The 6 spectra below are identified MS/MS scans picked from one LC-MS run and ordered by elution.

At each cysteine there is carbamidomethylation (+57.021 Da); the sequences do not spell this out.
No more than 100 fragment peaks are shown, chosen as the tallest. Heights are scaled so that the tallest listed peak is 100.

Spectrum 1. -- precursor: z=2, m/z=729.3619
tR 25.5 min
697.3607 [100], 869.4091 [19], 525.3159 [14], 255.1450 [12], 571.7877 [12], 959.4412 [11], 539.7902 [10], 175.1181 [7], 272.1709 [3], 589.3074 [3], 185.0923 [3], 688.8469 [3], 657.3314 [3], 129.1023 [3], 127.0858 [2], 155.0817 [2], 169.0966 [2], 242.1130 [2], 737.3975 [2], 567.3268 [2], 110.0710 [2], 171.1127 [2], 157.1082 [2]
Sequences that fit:
- ISDANRPDIGM[Oxidation]PR, fairly high, 90%
Interpreted peaks:
| m/z | ion |
|---|---|
| 697.36 | precursor-CH4SO 2+ |
| 869.41 | b8 |
| 525.32 | y5-CH4SO |
| 255.15 | y2-NH3 |
| 571.79 | y10 2+ |
| 539.79 | y10-CH4SO 2+ |
| 175.12 | y1 |
| 272.17 | y2 |
| 589.31 | y5 |
| 657.33 | b6 |
| 157.11 | y1-H2O |

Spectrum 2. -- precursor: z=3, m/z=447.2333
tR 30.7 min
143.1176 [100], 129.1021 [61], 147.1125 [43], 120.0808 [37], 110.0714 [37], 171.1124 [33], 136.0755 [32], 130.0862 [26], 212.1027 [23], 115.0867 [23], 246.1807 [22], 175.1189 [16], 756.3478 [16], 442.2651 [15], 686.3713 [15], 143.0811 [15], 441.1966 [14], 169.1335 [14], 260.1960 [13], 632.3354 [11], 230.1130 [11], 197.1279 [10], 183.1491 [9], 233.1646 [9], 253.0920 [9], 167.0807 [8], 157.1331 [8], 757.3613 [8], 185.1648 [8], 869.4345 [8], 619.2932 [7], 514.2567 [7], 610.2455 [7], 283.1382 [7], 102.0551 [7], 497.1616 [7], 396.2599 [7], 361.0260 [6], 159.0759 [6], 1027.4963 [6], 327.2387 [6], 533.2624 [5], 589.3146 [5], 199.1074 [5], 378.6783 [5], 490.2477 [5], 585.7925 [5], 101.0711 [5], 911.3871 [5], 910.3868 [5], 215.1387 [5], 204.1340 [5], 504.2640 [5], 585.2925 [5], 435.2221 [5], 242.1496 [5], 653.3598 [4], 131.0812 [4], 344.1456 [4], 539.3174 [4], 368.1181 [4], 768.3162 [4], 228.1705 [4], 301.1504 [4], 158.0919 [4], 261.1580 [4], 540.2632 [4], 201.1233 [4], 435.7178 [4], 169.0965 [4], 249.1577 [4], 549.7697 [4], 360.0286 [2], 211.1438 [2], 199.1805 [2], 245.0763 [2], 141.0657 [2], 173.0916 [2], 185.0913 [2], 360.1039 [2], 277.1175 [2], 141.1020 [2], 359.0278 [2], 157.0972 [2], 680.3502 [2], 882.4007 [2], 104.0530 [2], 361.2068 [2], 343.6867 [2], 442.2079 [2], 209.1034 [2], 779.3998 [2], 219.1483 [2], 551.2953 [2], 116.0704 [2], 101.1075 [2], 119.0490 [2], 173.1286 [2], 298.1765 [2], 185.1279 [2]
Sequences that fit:
- AVAASALHDDELK, high, 99%
Interpreted peaks:
| m/z | ion |
|---|---|
| 143.12 | a2 |
| 129.10 | y1-H2O |
| 147.11 | y1 |
| 110.07 | imm. H |
| 171.11 | b2 |
| 130.09 | y1-NH3 |
| 212.10 | int AAS-H2O |
| 756.35 | y6 |
| 260.20 | y2 |
| 230.11 | int AAS |
| 869.43 | y7 |
| 619.29 | y5 |
| 514.26 | y9 2+ |
| 102.06 | imm. E |
| 497.16 | int HDDE |
| 1027.50 | y9 |
| 378.68 | y6 2+ |
| 585.79 | y11 2+ isotope |
| 504.26 | y4 |
| 585.29 | y11 2+ |
| 435.22 | y7 2+ |
| 242.15 | b3 |
| 368.12 | int HDD |
| 301.15 | int AASA |
| 549.77 | y10 2+ |
| 360.10 | int DDE |
| 361.21 | b8 2+ |
| 101.11 | imm. K |

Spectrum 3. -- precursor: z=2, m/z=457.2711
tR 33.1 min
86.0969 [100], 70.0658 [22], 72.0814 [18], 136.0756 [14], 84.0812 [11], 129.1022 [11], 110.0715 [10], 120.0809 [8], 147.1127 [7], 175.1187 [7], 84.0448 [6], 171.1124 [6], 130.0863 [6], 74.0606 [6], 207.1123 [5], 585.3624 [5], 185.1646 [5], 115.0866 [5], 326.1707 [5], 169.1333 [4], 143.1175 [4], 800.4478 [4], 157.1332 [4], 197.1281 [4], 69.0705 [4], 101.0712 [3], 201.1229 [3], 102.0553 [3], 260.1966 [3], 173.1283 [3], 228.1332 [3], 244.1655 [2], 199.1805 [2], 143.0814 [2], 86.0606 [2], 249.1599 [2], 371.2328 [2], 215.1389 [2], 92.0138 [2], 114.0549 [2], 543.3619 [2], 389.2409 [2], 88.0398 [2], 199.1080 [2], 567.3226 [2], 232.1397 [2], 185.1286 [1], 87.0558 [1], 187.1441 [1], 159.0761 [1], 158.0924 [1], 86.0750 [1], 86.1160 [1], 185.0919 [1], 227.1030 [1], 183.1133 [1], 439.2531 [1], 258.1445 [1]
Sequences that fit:
- IGGTPVELK, high, 99%
Interpreted peaks:
| m/z | ion |
|---|---|
| 86.10 | imm. L/I |
| 70.07 | imm. P |
| 72.08 | imm. V |
| 84.08 | imm. K-NH3 |
| 129.10 | y1-H2O |
| 147.11 | y1 |
| 84.04 | imm. E-H2O |
| 171.11 | b2 |
| 130.09 | y1-NH3 |
| 74.06 | imm. T |
| 585.36 | y5 |
| 326.17 | int PVE |
| 169.13 | int PV-CO |
| 143.12 | a2 |
| 800.45 | y8 |
| 197.13 | int PV |
| 102.06 | imm. E |
| 260.20 | y2 |
| 228.13 | b3 |
| 371.23 | y3-H2O |
| 389.24 | y3 |
| 199.11 | int TP |
| 159.08 | int GT |
| 439.25 | int PVEL |

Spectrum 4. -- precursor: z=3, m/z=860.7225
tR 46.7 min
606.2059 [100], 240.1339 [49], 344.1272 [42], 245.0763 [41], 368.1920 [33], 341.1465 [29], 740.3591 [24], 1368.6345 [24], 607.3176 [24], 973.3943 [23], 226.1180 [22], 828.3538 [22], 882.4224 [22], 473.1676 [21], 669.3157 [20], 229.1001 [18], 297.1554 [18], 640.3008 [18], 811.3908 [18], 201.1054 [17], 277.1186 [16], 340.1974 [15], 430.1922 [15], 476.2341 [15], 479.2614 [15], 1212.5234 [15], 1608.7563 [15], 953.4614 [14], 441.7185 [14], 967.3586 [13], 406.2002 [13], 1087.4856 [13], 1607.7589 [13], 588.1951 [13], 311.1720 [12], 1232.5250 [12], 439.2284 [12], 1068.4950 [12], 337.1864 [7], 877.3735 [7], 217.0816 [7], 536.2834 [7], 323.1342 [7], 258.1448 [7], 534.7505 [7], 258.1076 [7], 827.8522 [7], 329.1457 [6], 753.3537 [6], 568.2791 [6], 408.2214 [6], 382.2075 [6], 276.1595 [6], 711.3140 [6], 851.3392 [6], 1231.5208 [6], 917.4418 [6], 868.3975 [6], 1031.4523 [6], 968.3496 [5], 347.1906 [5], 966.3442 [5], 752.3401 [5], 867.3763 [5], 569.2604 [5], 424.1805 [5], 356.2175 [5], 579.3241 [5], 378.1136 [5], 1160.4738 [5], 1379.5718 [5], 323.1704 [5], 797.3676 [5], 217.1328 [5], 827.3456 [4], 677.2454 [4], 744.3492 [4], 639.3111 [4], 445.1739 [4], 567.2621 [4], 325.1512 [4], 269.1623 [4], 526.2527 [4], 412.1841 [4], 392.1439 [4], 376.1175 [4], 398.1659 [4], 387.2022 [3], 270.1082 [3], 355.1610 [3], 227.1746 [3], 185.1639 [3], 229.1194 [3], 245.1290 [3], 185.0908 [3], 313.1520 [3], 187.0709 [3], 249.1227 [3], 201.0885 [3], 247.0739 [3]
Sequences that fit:
- KDDAPAAAAAADATGAPAAPAAGAPMDED, fairly high, 90%
Interpreted peaks:
| m/z | ion |
|---|---|
| 606.21 | y5 |
| 240.13 | int APA |
| 344.13 | int PMD |
| 245.08 | y2-H2O |
| 368.19 | int PAAGA |
| 341.15 | b3-H2O |
| 740.36 | b8 |
| 1368.63 | b16 |
| 973.39 | y10 |
| 226.12 | b2-H2O |
| 882.42 | b10 |
| 473.17 | int PMDE |
| 669.32 | b7 |
| 229.10 | int PM |
| 297.16 | int GAPA |
| 640.30 | b15-H2O 2+ |
| 811.39 | b9 |
| 201.11 | int PM-CO |
| 430.19 | b4 |
| 479.26 | int PAAPAA |
| 1212.52 | y13 |
| 1608.76 | b19 isotope |
| 953.46 | b11 |
| 441.72 | b10 2+ |
| 406.20 | b9 2+ |
| 1607.76 | b19 |
| 588.20 | y5-H2O |
| 311.17 | int APAA |
| 1068.50 | b12 |
| 337.19 | int PAAP |
| 534.75 | b12 2+ |
| 258.11 | int AAD |
| 329.15 | int AAAD |
| 408.22 | int PAAPA |
| 382.21 | int PAAAA |
| 378.11 | y3 |
| 677.25 | y6 |
| 412.18 | b4-H2O |
| 376.12 | int MDE |
| 355.16 | int DAPA |
| 187.07 | int DA |
| 247.07 | int MD |

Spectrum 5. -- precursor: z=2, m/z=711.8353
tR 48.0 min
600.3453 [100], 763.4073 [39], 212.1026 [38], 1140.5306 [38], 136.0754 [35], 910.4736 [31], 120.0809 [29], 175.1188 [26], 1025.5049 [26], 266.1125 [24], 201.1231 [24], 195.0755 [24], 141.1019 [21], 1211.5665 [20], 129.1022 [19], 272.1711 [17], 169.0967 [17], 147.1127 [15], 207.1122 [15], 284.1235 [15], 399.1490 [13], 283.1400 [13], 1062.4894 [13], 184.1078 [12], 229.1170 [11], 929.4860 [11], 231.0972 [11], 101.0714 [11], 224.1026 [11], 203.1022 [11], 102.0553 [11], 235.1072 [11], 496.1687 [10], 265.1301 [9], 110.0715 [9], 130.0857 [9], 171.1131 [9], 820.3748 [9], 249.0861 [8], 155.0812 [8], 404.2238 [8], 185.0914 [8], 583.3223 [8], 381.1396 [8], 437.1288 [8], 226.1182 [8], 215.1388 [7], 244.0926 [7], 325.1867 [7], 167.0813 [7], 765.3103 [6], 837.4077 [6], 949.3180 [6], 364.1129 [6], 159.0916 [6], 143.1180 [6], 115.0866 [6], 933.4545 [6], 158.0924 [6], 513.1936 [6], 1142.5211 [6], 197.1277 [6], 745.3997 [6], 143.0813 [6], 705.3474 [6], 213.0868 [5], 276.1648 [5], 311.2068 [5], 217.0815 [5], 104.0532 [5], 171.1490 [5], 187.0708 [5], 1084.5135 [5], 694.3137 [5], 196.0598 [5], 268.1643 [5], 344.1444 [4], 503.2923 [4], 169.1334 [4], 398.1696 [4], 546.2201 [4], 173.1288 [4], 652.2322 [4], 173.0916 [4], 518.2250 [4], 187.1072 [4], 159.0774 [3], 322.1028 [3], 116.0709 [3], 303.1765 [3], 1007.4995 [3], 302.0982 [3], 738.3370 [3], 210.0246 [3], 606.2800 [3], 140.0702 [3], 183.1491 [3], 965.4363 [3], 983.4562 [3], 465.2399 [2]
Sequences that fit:
- AATDMLDVTSDAGR, fairly high, 90%
Interpreted peaks:
| m/z | ion |
|---|---|
| 175.12 | y1 |
| 820.37 | y8 |
| 226.12 | b3-H2O |
| 115.09 | a2 |
| 933.45 | y9 |
| 158.09 | y1-NH3 |
| 143.08 | b2 |
| 705.35 | y7 |
| 104.05 | imm. M |
| 303.18 | y3 |
| 606.28 | y6 |

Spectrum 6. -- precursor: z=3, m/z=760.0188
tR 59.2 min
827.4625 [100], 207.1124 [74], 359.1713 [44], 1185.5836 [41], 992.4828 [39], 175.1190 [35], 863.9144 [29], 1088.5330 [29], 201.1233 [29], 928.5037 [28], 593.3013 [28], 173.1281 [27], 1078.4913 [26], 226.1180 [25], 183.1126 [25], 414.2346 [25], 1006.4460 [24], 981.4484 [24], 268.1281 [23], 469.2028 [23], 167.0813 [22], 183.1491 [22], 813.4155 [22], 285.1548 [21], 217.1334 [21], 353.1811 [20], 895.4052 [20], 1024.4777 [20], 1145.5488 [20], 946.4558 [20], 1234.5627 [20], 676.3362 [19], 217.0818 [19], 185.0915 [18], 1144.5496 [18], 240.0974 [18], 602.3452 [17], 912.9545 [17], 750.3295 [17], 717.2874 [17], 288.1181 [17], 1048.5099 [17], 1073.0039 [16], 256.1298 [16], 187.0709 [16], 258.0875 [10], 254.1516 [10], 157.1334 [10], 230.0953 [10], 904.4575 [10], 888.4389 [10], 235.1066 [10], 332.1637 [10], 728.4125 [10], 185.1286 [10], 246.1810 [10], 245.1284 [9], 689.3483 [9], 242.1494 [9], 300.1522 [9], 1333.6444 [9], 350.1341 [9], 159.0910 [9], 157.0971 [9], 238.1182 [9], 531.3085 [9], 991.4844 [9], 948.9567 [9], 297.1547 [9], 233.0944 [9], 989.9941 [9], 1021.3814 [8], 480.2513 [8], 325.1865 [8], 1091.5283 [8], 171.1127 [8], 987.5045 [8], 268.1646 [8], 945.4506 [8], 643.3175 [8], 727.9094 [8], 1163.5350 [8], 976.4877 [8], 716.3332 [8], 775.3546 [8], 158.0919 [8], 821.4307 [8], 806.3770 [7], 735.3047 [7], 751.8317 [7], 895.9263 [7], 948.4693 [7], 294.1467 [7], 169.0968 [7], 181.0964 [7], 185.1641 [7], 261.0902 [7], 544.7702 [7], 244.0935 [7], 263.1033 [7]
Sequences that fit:
- VTADTCSPFNPCTPQAGDIVK, high, 99%
Interpreted peaks:
| m/z | ion |
|---|---|
| 827.46 | y8 |
| 359.17 | int PFN |
| 1185.58 | y11 |
| 1088.53 | y10 |
| 201.12 | b2 |
| 928.50 | y9 |
| 593.30 | y11 2+ |
| 173.13 | a2 |
| 183.11 | b2-H2O |
| 414.23 | y8 2+ |
| 469.20 | int PQAGD |
| 946.46 | y17 2+ |
| 602.35 | y6 |
| 717.29 | b7-H2O |
| 288.12 | int TAD |
| 254.15 | b3-H2O |
| 246.18 | y2 |
| 531.31 | y5 |
| 297.15 | int PQA |
| 735.30 | b7 |
| 895.93 | y16 2+ |
| 544.77 | y10 2+ |
| 244.09 | int AGD |

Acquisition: This one is from Phaeocystis antarctica. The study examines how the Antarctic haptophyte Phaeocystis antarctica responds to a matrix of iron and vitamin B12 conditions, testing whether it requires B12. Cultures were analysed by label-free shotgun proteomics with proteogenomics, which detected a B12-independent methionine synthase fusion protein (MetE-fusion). Tryptic digests of culture proteins; trap and C18 reverse-phase nano-LC (140 min gradient) on a Q Exactive Orbitrap, data-dependent top-10 MS2, label-free. The digestion used trypsin. The peptides were measured on Q Exactive.